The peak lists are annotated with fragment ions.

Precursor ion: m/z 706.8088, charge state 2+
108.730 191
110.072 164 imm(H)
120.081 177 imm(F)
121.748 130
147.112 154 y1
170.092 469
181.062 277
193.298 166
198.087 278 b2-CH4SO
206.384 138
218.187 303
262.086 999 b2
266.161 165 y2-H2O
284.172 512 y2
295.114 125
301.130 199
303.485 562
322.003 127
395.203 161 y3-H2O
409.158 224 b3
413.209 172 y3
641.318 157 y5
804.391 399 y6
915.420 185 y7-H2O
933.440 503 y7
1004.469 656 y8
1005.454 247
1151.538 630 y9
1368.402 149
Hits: {"NM(+15.99)FAEYDIEHK": "secure, 99%"}
Molecular formula: C62H89N15O21S
Calculated mass: 1411.6078 Da
Share of listed intensity explained: 64%
Cleavages seen: 8 of 10
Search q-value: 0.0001
Neutral mass: 1411.603 Da
Stretches of unproven order: N1-M2, D7-I8

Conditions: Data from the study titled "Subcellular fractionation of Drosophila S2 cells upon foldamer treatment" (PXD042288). Sampled organism(s): Drosophila melanogaster. Sample conditions: material: cultured cells; medium: Schneider's Drosophila medium; time: 48 h. The protein sample was treated with trypsin for digestion. Acquisition: HCD on Q Exactive HF.